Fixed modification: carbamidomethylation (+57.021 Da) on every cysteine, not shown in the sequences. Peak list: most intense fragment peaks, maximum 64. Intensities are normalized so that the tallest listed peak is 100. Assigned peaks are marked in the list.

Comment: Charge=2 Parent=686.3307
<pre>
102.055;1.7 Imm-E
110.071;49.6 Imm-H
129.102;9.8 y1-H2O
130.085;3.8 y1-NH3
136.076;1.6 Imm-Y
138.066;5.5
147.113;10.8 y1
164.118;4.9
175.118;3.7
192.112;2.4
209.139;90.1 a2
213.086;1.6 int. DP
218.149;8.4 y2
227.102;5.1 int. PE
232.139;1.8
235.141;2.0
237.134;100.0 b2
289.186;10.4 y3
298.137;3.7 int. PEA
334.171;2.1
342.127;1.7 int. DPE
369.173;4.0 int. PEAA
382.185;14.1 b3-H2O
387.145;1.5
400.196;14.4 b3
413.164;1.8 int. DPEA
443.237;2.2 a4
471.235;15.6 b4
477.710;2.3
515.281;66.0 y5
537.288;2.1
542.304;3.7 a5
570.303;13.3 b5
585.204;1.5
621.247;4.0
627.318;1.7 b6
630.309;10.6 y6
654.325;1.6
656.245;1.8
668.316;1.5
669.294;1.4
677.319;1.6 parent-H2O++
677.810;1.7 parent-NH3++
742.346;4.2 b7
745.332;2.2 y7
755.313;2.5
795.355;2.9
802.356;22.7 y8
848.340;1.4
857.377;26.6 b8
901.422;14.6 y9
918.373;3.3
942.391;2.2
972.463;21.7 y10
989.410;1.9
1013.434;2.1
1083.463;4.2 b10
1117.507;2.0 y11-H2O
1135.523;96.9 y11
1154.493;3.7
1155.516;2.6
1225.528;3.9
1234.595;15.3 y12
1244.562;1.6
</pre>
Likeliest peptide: HVYAVGDDPEAAK
Est. probability: 99%
Next best: none close
Theoretical neutral mass: 1370.6466 Da
Error: +0.1 ppm
Bonds covered: 11 of 12
Observed mass: 1370.647 Da
Residues the ladder does not order: P9-E10

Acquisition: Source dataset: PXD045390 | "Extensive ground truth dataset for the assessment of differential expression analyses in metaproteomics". Proteins were digested with trypsin. Acquisition: HCD on Orbitrap Exploris 480.